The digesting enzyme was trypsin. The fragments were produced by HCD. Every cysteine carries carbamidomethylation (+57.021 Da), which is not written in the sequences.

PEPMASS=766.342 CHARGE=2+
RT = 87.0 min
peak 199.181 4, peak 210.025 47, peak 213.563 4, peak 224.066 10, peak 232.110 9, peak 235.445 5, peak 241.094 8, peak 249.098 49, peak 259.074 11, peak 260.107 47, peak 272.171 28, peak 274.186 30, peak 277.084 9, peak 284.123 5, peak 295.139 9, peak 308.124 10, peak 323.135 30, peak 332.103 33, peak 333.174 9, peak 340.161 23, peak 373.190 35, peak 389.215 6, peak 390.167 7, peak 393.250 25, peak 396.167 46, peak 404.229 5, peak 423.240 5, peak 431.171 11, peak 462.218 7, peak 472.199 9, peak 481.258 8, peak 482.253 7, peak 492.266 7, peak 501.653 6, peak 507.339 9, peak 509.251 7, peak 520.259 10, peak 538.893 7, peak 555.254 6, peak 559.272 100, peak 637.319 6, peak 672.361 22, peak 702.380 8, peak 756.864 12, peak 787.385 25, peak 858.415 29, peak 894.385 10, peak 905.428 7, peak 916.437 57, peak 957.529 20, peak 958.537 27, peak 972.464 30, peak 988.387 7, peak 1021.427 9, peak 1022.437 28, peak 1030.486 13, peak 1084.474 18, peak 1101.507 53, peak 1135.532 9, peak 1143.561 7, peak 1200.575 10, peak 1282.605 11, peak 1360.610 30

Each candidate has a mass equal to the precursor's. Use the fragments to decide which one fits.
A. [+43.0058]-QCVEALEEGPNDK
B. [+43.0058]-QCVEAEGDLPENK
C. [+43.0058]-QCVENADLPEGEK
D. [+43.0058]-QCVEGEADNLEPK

C, [+43.0058]-QCVENADLPEGEK.

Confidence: 0.99
Fragment assignments: y5 = 559.272 | y10 = 1101.507 | b2 = 332.103 | y12 = 1360.610 | y9 = 972.464 | y8 = 858.415 | y7 = 787.385 | y6 = 672.361 | y10-NH3 = 1084.474 | b3 = 431.171 | y11 = 1200.575 | y3 = 333.174 | y4 = 462.218 | int PEG = 284.123